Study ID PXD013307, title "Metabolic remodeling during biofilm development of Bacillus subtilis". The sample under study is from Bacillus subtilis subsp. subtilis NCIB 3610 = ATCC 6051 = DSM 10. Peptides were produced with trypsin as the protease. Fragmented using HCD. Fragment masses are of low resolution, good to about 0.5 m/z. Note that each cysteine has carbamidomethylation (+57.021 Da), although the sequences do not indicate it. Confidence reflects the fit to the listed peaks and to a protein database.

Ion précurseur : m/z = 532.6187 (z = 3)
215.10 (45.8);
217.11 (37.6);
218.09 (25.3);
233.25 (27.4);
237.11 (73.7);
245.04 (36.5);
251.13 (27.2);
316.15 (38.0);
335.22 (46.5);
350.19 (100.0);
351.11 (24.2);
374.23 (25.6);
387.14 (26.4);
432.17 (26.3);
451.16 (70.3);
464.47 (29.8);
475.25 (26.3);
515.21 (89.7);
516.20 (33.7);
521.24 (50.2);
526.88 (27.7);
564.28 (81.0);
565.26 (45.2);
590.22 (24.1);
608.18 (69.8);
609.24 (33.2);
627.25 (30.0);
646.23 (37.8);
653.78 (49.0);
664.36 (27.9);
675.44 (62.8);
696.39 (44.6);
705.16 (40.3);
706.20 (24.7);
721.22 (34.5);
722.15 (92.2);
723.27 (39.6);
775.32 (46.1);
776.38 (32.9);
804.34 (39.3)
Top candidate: TIVHIPNVNSGESTK (confidence 0.99)
Modifications: none; Molecular formula: C68H114N20O24; Monoisotopic mass: 1594.8315 Da; Share of listed intensity explained: 36%; Bond coverage: 8 of 14; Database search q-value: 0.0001; From protein: Putative ATP-dependent helicase YeeB (yeeB, O34469); Location: 251-265; Precursor neutral mass: 1594.834 Da
Explained peaks: b2 (215.10), y3 (335.22), b4 (451.16), y5 (521.24), precursor-H2O+++ (526.88), b5 (564.28), y6-H2O (590.22), y6 (608.18), y6 isotope (609.24), y7 (722.15), y7 isotope (723.27), b7 (775.32)